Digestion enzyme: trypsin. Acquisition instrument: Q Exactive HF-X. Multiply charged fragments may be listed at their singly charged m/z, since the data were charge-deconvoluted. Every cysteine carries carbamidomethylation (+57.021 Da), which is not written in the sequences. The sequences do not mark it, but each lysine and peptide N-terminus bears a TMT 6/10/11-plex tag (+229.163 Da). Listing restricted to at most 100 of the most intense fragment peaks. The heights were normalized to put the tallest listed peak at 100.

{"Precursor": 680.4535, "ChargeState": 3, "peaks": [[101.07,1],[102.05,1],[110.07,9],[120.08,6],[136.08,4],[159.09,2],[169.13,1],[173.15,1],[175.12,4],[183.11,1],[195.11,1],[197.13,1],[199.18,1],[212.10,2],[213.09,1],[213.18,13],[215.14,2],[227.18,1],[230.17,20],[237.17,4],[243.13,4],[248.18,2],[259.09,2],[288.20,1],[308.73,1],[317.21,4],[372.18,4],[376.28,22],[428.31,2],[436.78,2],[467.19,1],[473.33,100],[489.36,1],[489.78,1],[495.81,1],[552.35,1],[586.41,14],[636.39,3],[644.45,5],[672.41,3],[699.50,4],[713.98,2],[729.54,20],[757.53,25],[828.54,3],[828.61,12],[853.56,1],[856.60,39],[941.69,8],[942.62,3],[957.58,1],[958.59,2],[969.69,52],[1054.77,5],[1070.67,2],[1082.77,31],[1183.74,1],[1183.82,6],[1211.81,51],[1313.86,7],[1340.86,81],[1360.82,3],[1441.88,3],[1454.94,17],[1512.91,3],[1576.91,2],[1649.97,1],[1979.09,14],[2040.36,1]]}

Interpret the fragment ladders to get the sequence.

For the precursor at m/z 680.4535 in charge state 3+, the neutral mass is 2038.339 Da.

y ions read from the C-terminal end; the starting point is water plus a proton (19.018):
y1 376.28: +357.26 = K(+229.16)
y2 473.33: +97.05 = P
y3 586.41: +113.08 = L/I
y4 699.50: +113.09 = L/I
y5 828.54: +129.04 = E
y6 957.58: +129.04 = E
y7 1070.67: +113.09 = L/I
y8 1183.74: +113.07 = L/I
The last y ion falls 855.61 short of MH+, which corresponds to a stretch of undetermined residues

b ladder, read from the N-terminal end, beginning with a proton (1.007):
b2 644.45: +643.44 = tentatively G + K(+229.16), after taking off the terminal +229.16, order unknown
b3 757.53: +113.08 = L/I
b4 856.60: +99.07 = V
b5 969.69: +113.09 = L/I
b6 1082.77: +113.08 = L/I
b7 1211.81: +129.04 = E
b8 1340.86: +129.05 = E

These singly charged ions give only part of the sequence: (643.44 Da)LVLLEELLPK. L stands for leucine or isoleucine, which have the same mass.

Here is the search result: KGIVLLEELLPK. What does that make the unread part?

Gap 643.44 -> [TMT6plex]-K[TMT6plex]G (643.442)
The peptide's calculated mass is 2038.337 Da.

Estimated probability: 99%
Matched peaks:
376.28 y1
473.33 y2
237.17 y2 2+
586.41 y3
699.50 y4
828.54 y5
957.58 y6
1070.67 y7
1183.74 y8
644.45 b2
757.53 b3
856.60 b4
969.69 b5
1082.77 b6
1211.81 b7
1340.86 b8
729.54 a3
828.61 a4
941.69 a5
1054.77 a6
1183.82 a7
199.18 LL-CO internal
215.14 LE-CO internal
227.18 LL internal
243.13 LE internal
259.09 EE internal
372.18 LEE internal
102.05 imm. E
230.17 intact tag